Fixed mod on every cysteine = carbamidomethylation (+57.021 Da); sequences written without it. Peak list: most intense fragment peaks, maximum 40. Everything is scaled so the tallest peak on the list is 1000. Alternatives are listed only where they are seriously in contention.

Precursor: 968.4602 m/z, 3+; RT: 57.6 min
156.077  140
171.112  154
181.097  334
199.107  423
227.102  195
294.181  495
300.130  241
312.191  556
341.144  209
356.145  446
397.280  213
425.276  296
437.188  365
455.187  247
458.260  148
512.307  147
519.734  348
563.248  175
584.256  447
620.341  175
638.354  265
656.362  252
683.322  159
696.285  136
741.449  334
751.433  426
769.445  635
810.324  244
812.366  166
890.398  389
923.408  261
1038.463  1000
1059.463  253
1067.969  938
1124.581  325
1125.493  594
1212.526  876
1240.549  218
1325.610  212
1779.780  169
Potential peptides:
#1 PTILSSGLPEEPDQNLSSPEEVFHSGH (99%)
Elemental formula: C126H191N33O46; Error: -1.1 ppm; Bond coverage: 17 of 26; Species: Homo sapiens
What each peak is: 156.077 = y1 | 300.130 = y3 | 437.188 = y4 | 584.256 = y5 | 683.322 = y6 | 812.366 = y7 | 1038.463 = y9 | 519.734 = y9++ | 1125.493 = y10 | 563.248 = y10++ | 1212.526 = y11 | 1325.610 = y12 | 1779.780 = y16 | 890.398 = y16++ | 1067.969 = y19++ | 199.107 = b2 | 312.191 = b3 | 425.276 = b4 | 512.307 = b5 | 656.362 = b7 | 769.445 = b8 | 1124.581 = b11 | 1059.463 = y19-NH3++ | 181.097 = b2-H2O | 294.181 = b3-H2O | 638.354 = b7-H2O | 751.433 = b8-H2O | 171.112 = a2 | 397.280 = a4 | 741.449 = a8 | 227.102 = internal-PE | 341.144 = internal-PDQ | 356.145 = internal-PEE | 455.187 = internal-PDQN | 696.285 = internal-PEEPDQ

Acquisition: The analysed material came from Homo sapiens. Which fragmentation method? HCD.